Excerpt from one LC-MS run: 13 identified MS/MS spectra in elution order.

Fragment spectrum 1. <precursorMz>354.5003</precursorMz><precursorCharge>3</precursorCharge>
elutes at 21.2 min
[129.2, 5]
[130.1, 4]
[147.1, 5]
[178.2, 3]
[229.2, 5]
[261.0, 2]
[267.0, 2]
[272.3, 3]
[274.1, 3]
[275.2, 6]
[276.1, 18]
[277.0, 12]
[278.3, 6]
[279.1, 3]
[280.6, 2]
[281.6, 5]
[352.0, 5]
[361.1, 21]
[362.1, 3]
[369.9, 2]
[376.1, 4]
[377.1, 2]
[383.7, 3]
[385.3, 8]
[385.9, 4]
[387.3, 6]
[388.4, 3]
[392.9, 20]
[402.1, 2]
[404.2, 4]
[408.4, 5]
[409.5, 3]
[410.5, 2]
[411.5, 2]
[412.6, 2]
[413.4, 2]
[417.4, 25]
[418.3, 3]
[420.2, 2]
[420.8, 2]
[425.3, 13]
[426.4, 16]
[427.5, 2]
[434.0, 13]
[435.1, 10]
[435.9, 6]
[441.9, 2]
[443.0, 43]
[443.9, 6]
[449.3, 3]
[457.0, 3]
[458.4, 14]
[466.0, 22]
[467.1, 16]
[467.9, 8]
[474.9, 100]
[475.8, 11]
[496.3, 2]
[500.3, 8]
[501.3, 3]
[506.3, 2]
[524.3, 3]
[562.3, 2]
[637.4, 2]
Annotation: 147.1 = y1+ | 425.3 = y3+ | 562.3 = y4+ | 417.4 = y6++ | 474.9 = y7++ | 229.2 = b2+ | 385.3 = b3+ | 500.3 = b4+ | 637.4 = b5+ | 392.9 = b6++ | 458.4 = b7++ | 129.2 = y1-H2O+ | 466.0 = y7-H2O++ | 501.3 = b4+ isotope
Suggested sequence: IDRDHM[+15.9949]MK
Reliability: 90%
Close rivals: IDRDHMM[+15.9949]K, 10%
The doubt is over which residue is modified.
PTMs: oxidation on M6
Molecular formula: C42H72N14O14S2
Theoretical neutral mass: 1060.4794 Da

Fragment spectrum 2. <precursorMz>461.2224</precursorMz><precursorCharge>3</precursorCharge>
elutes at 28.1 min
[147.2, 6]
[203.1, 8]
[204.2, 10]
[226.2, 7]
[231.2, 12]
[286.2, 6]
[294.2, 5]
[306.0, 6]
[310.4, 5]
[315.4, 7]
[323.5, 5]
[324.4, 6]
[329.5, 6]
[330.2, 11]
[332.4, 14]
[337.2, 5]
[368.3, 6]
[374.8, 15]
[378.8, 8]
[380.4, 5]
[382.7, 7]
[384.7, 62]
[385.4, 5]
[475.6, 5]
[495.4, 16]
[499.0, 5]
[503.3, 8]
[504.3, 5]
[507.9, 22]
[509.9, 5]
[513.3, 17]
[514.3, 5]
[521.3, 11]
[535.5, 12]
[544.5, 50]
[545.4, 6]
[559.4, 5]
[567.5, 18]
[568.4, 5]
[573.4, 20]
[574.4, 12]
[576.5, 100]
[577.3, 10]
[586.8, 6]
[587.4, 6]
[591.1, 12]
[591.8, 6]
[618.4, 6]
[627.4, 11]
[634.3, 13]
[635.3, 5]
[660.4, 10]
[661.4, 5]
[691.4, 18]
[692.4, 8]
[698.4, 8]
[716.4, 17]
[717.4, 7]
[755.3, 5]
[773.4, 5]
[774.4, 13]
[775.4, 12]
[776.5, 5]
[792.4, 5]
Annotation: 147.2 = y1+ | 294.2 = y2+ | 521.3 = y4+ | 634.3 = y5+ | 507.9 = y9++ | 576.5 = y10++ | 384.7 = y10+++ | 231.2 = b2+ | 374.8 = b7++ | 495.4 = b9++ | 544.5 = b10++ | 618.4 = b11++ | 503.3 = y4-H2O+ | 567.5 = y10-H2O++ | 203.1 = a2+ | 691.4 = y6+ or b6+ | 635.3 = y5+ isotope
Suggested sequence: TEHADHGLQVM[+15.9949]K
Reliability: 99%
Close rivals: none found
PTMs: oxidation on M11
Molecular formula: C57H92N18O20S
Theoretical neutral mass: 1380.6456 Da

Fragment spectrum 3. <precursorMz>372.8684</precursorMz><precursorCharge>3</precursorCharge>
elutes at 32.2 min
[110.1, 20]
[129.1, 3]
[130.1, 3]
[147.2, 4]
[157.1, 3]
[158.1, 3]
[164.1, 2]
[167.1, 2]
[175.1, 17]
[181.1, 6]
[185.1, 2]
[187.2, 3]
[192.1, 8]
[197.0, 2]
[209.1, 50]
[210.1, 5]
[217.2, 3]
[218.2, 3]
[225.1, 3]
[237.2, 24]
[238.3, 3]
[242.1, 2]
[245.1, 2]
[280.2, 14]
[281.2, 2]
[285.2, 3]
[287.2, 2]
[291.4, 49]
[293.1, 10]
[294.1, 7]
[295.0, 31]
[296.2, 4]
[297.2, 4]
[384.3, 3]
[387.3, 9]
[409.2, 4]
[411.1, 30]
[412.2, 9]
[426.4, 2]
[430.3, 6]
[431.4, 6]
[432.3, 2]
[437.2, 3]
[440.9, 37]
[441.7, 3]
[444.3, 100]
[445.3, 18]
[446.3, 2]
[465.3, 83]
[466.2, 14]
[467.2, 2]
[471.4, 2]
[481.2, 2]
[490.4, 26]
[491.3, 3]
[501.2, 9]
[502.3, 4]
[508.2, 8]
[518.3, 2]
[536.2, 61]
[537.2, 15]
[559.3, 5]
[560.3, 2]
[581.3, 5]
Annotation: 175.1 = y1+ | 444.3 = y4+ | 581.3 = y5+ | 291.4 = y5++ | 440.9 = y8++ | 490.4 = y9++ | 237.2 = b2+ | 465.3 = b4+ | 536.2 = b5+ | 157.1 = y1-H2O+ | 209.1 = a2+ | 110.1 = imm(H) | 445.3 = y4+ isotope | 466.2 = b4+ isotope | 537.2 = b5+ isotope
Suggested sequence: HVLDAHAPTR
Reliability: 99%
Close rivals: none found
PTMs: none
Molecular formula: C48H77N17O14
Theoretical neutral mass: 1115.5836 Da

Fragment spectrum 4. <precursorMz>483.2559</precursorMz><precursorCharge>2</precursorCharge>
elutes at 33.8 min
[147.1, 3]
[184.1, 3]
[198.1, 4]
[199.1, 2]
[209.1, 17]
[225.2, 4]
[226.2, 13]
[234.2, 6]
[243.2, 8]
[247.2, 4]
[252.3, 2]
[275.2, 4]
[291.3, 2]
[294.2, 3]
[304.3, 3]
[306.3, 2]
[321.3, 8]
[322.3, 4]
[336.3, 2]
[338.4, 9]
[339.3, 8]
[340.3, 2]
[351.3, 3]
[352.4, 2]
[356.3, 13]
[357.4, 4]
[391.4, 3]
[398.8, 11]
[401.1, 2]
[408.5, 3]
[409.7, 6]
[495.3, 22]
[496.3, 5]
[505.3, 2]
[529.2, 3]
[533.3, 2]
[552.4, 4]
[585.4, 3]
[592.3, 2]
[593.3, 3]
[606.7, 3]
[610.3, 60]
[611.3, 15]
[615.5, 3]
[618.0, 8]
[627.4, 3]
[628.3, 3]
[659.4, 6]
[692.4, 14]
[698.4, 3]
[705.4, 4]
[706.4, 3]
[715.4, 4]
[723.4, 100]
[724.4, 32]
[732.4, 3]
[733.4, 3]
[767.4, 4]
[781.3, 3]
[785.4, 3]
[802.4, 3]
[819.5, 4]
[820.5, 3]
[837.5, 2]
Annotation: 147.1 = y1+ | 234.2 = y2+ | 495.3 = y4+ | 610.3 = y5+ | 723.4 = y6+ | 243.2 = b2+ | 356.3 = b3+ | 585.4 = b5+ | 732.4 = b6+ | 819.5 = b7+ | 593.3 = y5-NH3+ | 705.4 = y6-H2O+ | 225.2 = b2-H2O+ | 226.2 = b2-NH3+ | 338.4 = b3-H2O+ | 715.4 = b6-NH3+ | 802.4 = b7-NH3+ | 357.4 = b3+ isotope | 496.3 = y4+ isotope | 611.3 = y5+ isotope | 724.4 = y6+ isotope
Suggested sequence: NKLDNFSK
Reliability: 99%
Close rivals: none found
PTMs: none
Molecular formula: C42H68N12O14
Theoretical neutral mass: 964.4978 Da

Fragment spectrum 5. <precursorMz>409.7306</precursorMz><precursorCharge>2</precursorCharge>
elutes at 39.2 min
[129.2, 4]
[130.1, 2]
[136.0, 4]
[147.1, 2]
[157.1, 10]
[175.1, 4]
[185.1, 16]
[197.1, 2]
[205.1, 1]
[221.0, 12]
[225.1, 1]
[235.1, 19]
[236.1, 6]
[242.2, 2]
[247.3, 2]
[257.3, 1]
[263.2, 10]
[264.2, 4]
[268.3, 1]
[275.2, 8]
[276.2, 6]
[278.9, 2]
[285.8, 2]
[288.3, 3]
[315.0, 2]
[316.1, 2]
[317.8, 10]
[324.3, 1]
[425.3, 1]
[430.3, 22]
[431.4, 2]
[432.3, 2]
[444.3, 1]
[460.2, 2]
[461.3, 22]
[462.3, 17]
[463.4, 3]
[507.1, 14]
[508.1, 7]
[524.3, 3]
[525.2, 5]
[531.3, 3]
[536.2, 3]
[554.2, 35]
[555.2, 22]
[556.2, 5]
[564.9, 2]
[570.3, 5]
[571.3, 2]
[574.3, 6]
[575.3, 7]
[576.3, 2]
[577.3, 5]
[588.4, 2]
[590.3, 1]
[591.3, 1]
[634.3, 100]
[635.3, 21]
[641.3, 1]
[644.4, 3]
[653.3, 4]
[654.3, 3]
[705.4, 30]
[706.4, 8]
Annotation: 175.1 = y1+ | 288.3 = y2+ | 430.3 = y4+ | 577.3 = y5+ | 634.3 = y6+ | 317.8 = y6++ | 705.4 = y7+ | 185.1 = b2+ | 242.2 = b3+ | 460.2 = b5+ | 531.3 = b6+ | 644.4 = b7+ | 157.1 = a2+ or y1-H2O+ | 431.4 = y4+ isotope | 635.3 = y6+ isotope | 706.4 = y7+ isotope
Suggested sequence: IAGM[+15.9949]AALR
Reliability: 99%
Close rivals: none found
PTMs: oxidation on M4
Molecular formula: C34H63N11O10S
Theoretical neutral mass: 817.4480 Da

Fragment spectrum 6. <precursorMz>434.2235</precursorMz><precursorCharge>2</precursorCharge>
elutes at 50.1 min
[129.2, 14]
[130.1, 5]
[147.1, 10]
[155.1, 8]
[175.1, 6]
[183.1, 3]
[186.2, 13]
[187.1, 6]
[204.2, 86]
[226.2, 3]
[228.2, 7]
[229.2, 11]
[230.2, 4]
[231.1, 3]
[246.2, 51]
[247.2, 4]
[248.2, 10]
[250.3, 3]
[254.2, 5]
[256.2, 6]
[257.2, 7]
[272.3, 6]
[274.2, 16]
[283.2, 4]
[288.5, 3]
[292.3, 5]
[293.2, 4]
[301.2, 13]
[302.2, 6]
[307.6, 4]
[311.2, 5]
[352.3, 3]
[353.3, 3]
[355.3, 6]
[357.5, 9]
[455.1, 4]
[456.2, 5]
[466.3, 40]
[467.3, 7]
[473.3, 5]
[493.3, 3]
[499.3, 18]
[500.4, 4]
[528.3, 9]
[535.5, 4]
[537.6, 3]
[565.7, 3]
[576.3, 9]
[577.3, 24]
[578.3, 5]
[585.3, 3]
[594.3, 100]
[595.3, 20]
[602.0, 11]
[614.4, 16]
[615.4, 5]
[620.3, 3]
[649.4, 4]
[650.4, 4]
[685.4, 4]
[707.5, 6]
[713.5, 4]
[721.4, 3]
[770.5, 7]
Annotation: 147.1 = y1+ | 248.2 = y2+ | 466.3 = y4+ | 594.3 = y5+ | 707.5 = y6+ | 274.2 = b2+ | 473.3 = b4+ | 620.3 = b5+ | 721.4 = b6+ | 129.2 = y1-H2O+ | 576.3 = y5-H2O+ | 577.3 = y5-NH3+ | 256.2 = b2-H2O+ | 455.1 = b4-H2O+ | 456.2 = b4-NH3+ | 246.2 = a2+ | 467.3 = y4+ isotope | 578.3 = y5-NH3+ isotope | 595.3 = y5+ isotope
Suggested sequence: C[+57.0215]LQAFTK
Reliability: 99%
Close rivals: none found
PTMs: carbamidomethylation on C1
Molecular formula: C38H62N10O11S
Theoretical neutral mass: 866.4320 Da

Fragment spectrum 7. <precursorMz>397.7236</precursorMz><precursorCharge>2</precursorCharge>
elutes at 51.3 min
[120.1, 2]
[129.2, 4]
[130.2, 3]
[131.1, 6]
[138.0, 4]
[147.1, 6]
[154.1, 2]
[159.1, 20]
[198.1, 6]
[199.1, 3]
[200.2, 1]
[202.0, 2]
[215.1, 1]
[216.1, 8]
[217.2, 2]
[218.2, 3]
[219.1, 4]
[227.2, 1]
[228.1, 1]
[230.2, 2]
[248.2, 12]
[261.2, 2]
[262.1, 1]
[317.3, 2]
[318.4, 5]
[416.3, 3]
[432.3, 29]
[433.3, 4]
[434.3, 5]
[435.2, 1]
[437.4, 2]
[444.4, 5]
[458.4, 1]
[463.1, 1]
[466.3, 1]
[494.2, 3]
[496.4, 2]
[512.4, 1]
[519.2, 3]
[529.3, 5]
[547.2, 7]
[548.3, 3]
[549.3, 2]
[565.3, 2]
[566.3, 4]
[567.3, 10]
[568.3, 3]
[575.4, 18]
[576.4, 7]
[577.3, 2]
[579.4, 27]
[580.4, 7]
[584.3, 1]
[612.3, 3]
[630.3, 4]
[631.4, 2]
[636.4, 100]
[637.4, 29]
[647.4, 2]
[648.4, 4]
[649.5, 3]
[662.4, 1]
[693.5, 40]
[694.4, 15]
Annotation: 147.1 = y1+ | 248.2 = y2+ | 432.3 = y4+ | 579.4 = y5+ | 636.4 = y6+ | 693.5 = y7+ | 159.1 = b2+ | 216.1 = b3+ | 434.3 = b5+ | 547.2 = b6+ | 648.4 = b7+ | 129.2 = y1-H2O+ | 230.2 = y2-H2O+ | 198.1 = b3-H2O+ | 416.3 = b5-H2O+ | 529.3 = b6-H2O+ | 630.3 = b7-H2O+ | 131.1 = a2+ | 433.3 = y4+ isotope | 435.2 = b5+ isotope | 548.3 = b6+ isotope | 580.4 = y5+ isotope | 631.4 = b7-H2O+ isotope | 637.4 = y6+ isotope | 694.4 = y7+ isotope
Suggested sequence: TGGFAITK
Reliability: 99%
Close rivals: none found
PTMs: none
Molecular formula: C36H59N9O11
Theoretical neutral mass: 793.4334 Da

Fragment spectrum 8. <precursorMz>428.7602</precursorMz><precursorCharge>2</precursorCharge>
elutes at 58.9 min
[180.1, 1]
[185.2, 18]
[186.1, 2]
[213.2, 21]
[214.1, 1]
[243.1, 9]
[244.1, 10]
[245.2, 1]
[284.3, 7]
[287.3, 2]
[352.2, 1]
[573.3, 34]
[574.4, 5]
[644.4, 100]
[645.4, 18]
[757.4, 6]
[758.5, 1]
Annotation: 573.3 = y5+ | 287.3 = y5++ | 644.4 = y6+ | 757.4 = y7+ | 213.2 = b2+ | 284.3 = b3+ | 243.1 = y2-NH3+ | 185.2 = a2+ | 574.4 = y5+ isotope | 645.4 = y6+ isotope | 758.5 = y7+ isotope
Suggested sequence: VLAPESLK
Reliability: 90%
Close rivals: none found
PTMs: none
Molecular formula: C39H69N9O12
Theoretical neutral mass: 855.5066 Da

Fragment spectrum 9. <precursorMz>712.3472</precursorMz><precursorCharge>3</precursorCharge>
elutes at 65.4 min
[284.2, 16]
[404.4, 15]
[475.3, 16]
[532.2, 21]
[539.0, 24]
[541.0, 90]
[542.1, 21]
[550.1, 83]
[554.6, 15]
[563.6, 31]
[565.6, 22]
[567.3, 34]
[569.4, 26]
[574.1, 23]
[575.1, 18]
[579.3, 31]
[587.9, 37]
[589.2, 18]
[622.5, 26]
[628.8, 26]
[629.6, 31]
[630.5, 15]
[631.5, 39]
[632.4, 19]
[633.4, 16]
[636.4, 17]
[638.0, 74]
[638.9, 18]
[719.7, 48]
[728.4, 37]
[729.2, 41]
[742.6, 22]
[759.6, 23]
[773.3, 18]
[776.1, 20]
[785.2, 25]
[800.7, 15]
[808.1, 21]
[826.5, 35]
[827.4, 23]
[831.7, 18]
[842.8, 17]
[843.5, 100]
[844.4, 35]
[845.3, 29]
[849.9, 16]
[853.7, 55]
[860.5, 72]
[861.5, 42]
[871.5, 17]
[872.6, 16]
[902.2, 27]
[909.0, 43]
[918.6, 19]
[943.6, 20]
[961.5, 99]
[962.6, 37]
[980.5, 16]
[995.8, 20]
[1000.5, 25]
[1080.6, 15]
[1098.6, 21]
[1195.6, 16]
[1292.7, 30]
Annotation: 404.4 = y4+ | 475.3 = y5+ | 631.5 = y7+ | 759.6 = y8+ | 860.5 = y9+ | 961.5 = y10+ | 1098.6 = y11+ | 550.1 = y11++ | 1195.6 = y12+ | 1292.7 = y13+ | 728.4 = y14++ | 785.2 = y15++ | 853.7 = y16++ | 569.4 = y16+++ | 567.3 = b4+ | 843.5 = b6+ | 587.9 = b9++ | 554.6 = b14+++ | 902.2 = b16++ | 1080.6 = y11-H2O+ | 776.1 = y15-H2O++ | 284.2 = b4++ or b2-NH3+ | 632.4 = y7+ isotope | 844.4 = b6+ isotope | 861.5 = y9+ isotope | 962.6 = y10+ isotope
Suggested sequence: WNEHIYPPHTTQGVAAGEK
Reliability: 99%
Close rivals: none found
PTMs: none
Molecular formula: C96H139N27O29
Theoretical neutral mass: 2134.0232 Da

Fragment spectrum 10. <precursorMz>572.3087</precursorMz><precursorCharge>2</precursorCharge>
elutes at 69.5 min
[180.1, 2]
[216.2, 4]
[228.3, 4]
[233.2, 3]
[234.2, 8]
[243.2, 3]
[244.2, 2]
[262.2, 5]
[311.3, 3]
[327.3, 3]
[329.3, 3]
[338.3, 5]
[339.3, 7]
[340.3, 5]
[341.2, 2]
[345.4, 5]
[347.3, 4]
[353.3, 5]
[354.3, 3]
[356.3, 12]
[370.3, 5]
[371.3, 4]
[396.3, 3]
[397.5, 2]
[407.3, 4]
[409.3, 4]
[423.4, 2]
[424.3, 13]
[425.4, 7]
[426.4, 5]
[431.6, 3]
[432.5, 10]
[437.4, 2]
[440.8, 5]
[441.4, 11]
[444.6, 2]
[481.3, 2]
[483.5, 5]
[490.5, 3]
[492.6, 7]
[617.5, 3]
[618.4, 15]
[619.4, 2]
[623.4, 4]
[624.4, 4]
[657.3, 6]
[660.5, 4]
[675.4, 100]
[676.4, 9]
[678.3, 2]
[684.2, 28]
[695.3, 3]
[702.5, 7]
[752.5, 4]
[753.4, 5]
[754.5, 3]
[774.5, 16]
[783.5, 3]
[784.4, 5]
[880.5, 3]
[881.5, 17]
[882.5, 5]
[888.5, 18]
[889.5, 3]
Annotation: 345.4 = y3+ | 618.4 = y6+ | 675.4 = y7+ | 774.5 = y8+ | 888.5 = y9+ | 370.3 = b4+ | 353.3 = b4-NH3+ | 228.3 = a3+ | 441.4 = a5+ | 619.4 = y6+ isotope | 676.4 = y7+ isotope | 889.5 = y9+ isotope
Suggested sequence: AAINVGGTDGIR
Reliability: 98%
Close rivals: none found
PTMs: none
Molecular formula: C47H82N16O17
Theoretical neutral mass: 1142.6044 Da

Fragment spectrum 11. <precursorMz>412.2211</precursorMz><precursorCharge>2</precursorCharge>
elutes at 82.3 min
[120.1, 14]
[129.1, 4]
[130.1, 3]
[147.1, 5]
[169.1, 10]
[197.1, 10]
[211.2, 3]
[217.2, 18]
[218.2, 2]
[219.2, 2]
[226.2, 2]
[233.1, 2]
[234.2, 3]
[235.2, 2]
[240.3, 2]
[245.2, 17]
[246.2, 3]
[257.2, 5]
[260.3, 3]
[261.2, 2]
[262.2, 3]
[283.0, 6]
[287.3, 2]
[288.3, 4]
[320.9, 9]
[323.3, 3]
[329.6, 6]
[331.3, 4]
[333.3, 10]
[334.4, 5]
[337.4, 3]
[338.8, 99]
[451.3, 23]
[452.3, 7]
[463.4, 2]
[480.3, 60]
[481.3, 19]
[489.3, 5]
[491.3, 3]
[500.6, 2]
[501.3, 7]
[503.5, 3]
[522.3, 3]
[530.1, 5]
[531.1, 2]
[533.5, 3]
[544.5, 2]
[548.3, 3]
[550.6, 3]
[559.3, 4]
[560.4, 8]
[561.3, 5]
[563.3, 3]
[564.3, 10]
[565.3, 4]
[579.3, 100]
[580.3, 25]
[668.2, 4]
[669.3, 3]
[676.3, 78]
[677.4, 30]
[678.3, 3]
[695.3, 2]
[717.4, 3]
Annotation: 147.1 = y1+ | 333.3 = y3+ | 480.3 = y4+ | 579.3 = y5+ | 676.3 = y6+ | 338.8 = y6++ | 245.2 = b2+ | 491.3 = b4+ | 548.3 = b5+ | 129.1 = y1-H2O+ | 217.2 = a2+ | 481.3 = y4+ isotope | 580.3 = y5+ isotope
Suggested sequence: FPVFGEK
Reliability: 98%
Close rivals: none found
PTMs: none
Molecular formula: C41H58N8O10
Theoretical neutral mass: 822.4276 Da

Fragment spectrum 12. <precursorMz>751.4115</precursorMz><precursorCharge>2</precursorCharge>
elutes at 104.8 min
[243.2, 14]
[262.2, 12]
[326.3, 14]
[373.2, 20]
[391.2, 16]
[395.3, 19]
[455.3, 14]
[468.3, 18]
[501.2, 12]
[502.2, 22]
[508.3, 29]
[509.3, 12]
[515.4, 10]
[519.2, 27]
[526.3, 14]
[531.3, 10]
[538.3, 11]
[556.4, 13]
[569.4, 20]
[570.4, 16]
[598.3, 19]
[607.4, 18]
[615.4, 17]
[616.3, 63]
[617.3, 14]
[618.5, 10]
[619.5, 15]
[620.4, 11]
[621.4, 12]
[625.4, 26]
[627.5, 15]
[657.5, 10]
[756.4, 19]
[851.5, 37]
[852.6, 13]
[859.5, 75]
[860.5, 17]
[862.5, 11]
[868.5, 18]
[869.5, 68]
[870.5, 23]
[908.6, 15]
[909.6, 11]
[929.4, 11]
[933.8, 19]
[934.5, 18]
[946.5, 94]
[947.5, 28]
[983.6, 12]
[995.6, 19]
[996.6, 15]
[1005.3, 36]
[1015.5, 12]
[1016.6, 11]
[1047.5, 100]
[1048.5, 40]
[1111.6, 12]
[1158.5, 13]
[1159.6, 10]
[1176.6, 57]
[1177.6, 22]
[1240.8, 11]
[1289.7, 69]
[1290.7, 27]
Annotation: 262.2 = y2+ | 391.2 = y3+ | 519.2 = y4+ | 859.5 = y7+ | 946.5 = y8+ | 1047.5 = y9+ | 1176.6 = y10+ | 1289.7 = y11+ | 326.3 = b3+ | 455.3 = b4+ | 556.4 = b5+ | 756.4 = b7+ | 869.5 = b8+ | 983.6 = b9+ | 1111.6 = b10+ | 1240.8 = b11+ | 501.2 = y4-H2O+ | 502.2 = y4-NH3+ | 616.3 = y5-NH3+ | 929.4 = y8-NH3+ | 1158.5 = y10-H2O+ | 538.3 = b5-H2O+ | 625.4 = b6-H2O+ | 851.5 = b8-H2O+ | 617.3 = y5-NH3+ isotope | 852.6 = b8-H2O+ isotope | 860.5 = y7+ isotope | 870.5 = b8+ isotope | 947.5 = y8+ isotope | 1048.5 = y9+ isotope | 1177.6 = y10+ isotope | 1290.7 = y11+ isotope
Suggested sequence: VIIETSLLNQEDK
Reliability: 99%
Close rivals: none found
PTMs: none
Molecular formula: C65H112N16O24
Theoretical neutral mass: 1500.8035 Da

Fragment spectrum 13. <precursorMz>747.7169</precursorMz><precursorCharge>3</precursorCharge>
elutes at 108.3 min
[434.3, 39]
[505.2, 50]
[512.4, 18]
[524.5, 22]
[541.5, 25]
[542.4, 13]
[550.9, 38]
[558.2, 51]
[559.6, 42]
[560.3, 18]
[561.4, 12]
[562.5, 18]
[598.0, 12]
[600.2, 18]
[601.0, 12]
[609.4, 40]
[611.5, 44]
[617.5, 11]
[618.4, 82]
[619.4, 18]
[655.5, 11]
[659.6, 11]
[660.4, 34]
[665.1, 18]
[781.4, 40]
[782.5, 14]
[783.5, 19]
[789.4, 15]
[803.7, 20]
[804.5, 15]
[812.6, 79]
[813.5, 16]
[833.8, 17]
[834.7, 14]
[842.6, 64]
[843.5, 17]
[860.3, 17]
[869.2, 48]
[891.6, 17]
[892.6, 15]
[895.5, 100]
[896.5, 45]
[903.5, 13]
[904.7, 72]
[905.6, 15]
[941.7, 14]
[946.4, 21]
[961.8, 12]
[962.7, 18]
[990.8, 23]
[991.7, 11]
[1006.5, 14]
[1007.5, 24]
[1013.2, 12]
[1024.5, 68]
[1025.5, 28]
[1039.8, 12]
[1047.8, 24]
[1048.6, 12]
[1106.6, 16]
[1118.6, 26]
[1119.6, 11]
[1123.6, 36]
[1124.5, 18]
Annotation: 434.3 = y4+ | 505.2 = y5+ | 618.4 = y6+ | 781.4 = y7+ | 895.5 = y8+ | 1024.5 = y9+ | 1123.6 = y10+ | 562.5 = y10++ | 598.0 = y11++ | 842.6 = y15++ | 558.2 = b5+ | 783.5 = b7+ | 946.4 = b8+ | 524.5 = b9++ | 1118.6 = b10+ | 609.4 = b11++ | 812.6 = b14++ | 869.2 = b15++ | 904.7 = b16++ | 1006.5 = y9-H2O+ | 1007.5 = y9-NH3+ | 550.9 = b10-H2O++ | 619.4 = y6+ isotope | 782.5 = y7+ isotope | 896.5 = y8+ isotope | 1025.5 = y9+ isotope | 1119.6 = b10+ isotope | 1124.5 = y10+ isotope
Suggested sequence: KITSQPQYTAVENYIADTAK
Reliability: 99%
Close rivals: none found
PTMs: none
Molecular formula: C99H157N25O34
Theoretical neutral mass: 2240.1325 Da

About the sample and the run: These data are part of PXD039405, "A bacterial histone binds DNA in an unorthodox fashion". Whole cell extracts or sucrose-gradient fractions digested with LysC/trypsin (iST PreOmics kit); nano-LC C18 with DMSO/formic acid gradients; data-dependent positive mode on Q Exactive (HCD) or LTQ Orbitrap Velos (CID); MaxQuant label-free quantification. Enzymatic digestion was performed using trypsin. Frag. method: CID. Fragment tolerance: 0.5 m/z.